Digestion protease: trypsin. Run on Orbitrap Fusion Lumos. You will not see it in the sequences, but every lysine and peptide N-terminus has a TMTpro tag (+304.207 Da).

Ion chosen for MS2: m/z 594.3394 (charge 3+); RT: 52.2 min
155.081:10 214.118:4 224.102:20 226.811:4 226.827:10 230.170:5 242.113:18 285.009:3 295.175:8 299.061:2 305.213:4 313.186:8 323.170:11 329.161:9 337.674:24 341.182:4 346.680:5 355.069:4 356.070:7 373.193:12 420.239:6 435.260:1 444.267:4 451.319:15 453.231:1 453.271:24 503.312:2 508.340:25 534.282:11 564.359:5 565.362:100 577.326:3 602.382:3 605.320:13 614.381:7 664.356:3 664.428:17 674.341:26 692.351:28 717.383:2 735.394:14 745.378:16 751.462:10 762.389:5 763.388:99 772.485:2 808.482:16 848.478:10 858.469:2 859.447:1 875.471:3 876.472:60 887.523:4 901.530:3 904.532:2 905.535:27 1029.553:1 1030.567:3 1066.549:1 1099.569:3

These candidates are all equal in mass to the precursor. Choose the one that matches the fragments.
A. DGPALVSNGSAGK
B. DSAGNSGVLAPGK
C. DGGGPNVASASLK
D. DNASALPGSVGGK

D, DNASALPGSVGGK. Compare the matched b and y ions: 3 for A, 3 for B, 3 for C and 14 for D.

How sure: confident
Assignments:
155.08	internal-PG
214.12	internal-VGG
224.10	internal-PGS-18
242.11	internal-PGS
305.21	intact tag
341.18	internal-PGSV
420.24	b1
444.27	y7-18^2+
451.32	y1
453.27	y7^2+
508.34	y2
534.28	b2
565.36	y3
577.33	a3
605.32	b3
664.36	a4
664.43	y4
674.34	b4-18
692.35	b4
735.39	a5
745.38	b5-18
751.46	y5
763.39	b5
808.48	y6
848.48	a6
858.47	b6-18
859.45	b6-17
876.47	b6
887.52	y7-18
905.54	y7
1099.57	b9-18